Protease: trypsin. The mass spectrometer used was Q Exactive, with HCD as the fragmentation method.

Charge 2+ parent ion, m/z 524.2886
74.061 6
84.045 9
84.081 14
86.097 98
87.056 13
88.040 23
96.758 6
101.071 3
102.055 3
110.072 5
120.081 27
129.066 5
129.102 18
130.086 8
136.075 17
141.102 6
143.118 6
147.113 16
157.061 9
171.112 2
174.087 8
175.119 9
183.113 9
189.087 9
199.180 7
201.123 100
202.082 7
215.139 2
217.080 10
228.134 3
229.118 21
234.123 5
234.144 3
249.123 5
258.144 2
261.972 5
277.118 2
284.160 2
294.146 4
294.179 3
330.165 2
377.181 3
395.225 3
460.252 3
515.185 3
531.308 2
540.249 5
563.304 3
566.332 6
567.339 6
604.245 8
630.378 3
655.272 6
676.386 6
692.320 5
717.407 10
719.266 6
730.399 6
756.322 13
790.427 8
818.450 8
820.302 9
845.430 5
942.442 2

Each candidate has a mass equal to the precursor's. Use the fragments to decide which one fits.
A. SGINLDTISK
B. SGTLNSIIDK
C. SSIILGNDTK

Result: A, SGINLDTISK. Count of matched b and y ions: 6 for A, 1 for B and 1 for C.

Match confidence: 99%
Annotation:
y1 +K: 147.11
y2 +S: 234.14
y5 +DTI: 563.30
y6 +L: 676.39
y7 +N: 790.43
b3 +SGI: 258.14
y1-H2O: 129.10
y1-NH3: 130.09
internal LDT: 330.17
imm. T: 74.06
imm. K-NH3: 84.08
imm. L/I: 86.10
imm. N: 87.06
imm. D: 88.04